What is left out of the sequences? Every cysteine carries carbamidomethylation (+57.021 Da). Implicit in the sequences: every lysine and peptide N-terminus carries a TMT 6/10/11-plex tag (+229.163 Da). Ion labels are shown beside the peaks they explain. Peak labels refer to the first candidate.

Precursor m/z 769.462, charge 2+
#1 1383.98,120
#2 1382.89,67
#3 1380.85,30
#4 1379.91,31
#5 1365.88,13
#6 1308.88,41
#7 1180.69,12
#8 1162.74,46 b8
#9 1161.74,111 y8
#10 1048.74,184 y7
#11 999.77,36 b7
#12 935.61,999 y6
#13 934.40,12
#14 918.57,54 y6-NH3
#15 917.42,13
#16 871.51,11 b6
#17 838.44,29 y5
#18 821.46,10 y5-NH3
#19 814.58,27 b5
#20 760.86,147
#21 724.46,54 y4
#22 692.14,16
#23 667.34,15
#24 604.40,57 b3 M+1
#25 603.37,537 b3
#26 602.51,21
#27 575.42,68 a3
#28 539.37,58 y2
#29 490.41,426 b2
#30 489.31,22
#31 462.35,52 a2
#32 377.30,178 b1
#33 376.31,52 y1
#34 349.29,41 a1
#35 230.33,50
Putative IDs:
1. FLLPNGQYK (prob. 99%)
Modifications: only the fixed ones; Monoisotopic mass: 1536.9070 Da; Bond coverage: 8 of 8; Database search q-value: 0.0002; From protein: Ribosomal protein L32 (PAPYR_203, A0ABQ8UV44); Residues: 60-68; Taxon: Paratrimastix pyriformis; Observed mass: 1536.909 Da; Order taken from the database: none

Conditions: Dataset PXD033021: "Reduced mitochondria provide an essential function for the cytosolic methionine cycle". Origin (species): Paratrimastix pyriformis. Conditions of this sample: material: cells; tmt channels: differential centrifugation subcellular fractions (LOPIT). Digest: trypsin. The mass spectrometer used was Orbitrap Fusion, with CID as the fragmentation method. The fragment scans are low resolution (about ±0.5 m/z).